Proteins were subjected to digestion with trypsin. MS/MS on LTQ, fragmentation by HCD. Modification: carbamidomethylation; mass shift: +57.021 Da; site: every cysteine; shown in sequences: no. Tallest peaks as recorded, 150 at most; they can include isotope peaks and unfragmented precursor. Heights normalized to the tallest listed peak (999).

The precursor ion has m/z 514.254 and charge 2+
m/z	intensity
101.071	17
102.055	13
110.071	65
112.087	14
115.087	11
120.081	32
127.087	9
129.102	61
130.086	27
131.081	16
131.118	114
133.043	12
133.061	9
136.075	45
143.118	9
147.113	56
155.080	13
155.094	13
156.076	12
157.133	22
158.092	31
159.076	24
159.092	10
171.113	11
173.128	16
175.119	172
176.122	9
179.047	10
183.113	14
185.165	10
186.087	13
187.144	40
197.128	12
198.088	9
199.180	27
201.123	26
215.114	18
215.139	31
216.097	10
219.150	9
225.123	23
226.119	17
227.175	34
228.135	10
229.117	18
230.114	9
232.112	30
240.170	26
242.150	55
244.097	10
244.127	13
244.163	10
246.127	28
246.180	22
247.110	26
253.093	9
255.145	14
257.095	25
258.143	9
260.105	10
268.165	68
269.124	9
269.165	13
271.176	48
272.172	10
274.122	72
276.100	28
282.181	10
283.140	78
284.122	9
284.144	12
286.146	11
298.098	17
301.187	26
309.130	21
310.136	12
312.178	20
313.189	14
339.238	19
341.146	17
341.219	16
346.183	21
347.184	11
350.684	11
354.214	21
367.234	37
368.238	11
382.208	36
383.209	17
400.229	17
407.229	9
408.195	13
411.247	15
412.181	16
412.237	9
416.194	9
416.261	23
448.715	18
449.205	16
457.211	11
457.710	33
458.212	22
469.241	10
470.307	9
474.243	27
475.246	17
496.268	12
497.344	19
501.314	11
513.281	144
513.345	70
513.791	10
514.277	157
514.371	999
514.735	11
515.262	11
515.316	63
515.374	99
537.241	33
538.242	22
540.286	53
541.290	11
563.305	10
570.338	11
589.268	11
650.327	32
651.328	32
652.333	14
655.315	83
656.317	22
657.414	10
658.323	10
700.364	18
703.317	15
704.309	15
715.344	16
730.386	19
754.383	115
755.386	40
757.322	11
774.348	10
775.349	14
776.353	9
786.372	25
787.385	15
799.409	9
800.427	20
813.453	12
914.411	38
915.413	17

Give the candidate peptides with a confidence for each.
LCVDEVHR
Estimated probability: 99%
Close rivals: none found

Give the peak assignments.
102.055 E immonium, 110.071 H immonium, 112.087 R-NH3 immonium, 133.043 C(cam) immonium, 158.092 y1-NH3, 175.119 y1, 176.122 y1 13C, 246.127 a2, 274.122 b2, 312.178 y2, 411.247 y3, 457.710 y7++, 458.212 y7++ 13C, 540.286 y4, 541.290 y4 13C, 655.315 y5, 656.317 y5 13C, 754.383 y6, 755.386 y6 13C, 914.411 y7, 915.413 y7 13C
Likely also present: NGHVEIIANDQGNR/3 at m/z 512.92, with 309.130 b3, 346.183 y3, 474.243 y4, 537.241 b5, 589.268 y5, 650.327 b6, 774.348 y7